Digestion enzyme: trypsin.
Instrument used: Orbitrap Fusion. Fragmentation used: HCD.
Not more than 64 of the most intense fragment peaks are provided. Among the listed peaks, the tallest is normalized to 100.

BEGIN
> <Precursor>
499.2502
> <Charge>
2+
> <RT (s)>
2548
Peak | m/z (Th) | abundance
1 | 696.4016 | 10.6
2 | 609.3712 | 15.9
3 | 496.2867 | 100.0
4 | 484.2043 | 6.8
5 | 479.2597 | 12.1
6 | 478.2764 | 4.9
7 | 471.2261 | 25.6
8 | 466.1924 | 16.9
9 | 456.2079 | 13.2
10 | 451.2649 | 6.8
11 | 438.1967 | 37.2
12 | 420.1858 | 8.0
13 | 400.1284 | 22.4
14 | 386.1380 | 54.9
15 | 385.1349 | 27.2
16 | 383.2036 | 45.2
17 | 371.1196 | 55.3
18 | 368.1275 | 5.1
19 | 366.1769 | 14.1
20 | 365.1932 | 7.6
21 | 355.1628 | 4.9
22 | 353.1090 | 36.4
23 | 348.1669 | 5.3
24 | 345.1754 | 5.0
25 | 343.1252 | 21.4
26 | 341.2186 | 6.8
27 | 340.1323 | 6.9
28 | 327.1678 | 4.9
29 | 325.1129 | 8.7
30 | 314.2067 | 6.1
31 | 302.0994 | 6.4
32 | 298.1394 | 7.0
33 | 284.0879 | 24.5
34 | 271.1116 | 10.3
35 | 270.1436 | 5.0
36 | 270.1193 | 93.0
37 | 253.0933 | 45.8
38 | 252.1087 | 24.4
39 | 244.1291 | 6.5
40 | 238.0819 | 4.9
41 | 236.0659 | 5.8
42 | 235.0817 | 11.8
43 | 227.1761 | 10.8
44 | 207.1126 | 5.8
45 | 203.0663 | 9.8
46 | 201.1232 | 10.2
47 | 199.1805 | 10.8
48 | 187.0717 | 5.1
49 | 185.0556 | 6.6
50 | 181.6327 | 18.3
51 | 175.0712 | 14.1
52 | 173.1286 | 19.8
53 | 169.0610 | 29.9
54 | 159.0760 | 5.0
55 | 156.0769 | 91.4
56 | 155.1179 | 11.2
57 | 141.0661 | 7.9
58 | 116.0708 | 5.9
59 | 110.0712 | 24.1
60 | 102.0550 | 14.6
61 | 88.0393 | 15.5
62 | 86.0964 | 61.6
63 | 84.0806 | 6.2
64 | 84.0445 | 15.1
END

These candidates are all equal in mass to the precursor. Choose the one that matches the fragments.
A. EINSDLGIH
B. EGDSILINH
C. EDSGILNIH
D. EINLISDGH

Candidate B, EGDSILINH. Matches among the b and y ions: 1 for A, 8 for B, 4 for C and 1 for D.

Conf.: 99%
Labelled peaks: immonium E-H2O at 84.0445, immonium L/I at 86.0964, immonium D at 88.0393, a1+ at 102.0550, immonium H at 110.0712, y1+ at 156.0769, a2+ at 159.0760, b2-H2O+ at 169.0610, int SI-CO at 173.1286, int DS-CO at 175.0712, int DS-H2O at 185.0556, b2+ at 187.0717, int IL-CO at 199.1805, int SI at 201.1232, int DS at 203.0663, int IL at 227.1761, y2-H2O+ at 252.1087, y2-NH3+ at 253.0933, y2+ at 270.1193, b3-H2O+ at 284.0879, b3+ at 302.0994, int SIL at 314.2067, int LIN at 341.2186, y3-H2O+ at 365.1932, y3-NH3+ at 366.1769, b4-H2O+ at 371.1196, y3+ at 383.2036, y4-H2O+ at 478.2764, y4-NH3+ at 479.2597, b5-H2O+ at 484.2043, y4+ at 496.2867, y5+ at 609.3712, y6+ at 696.4016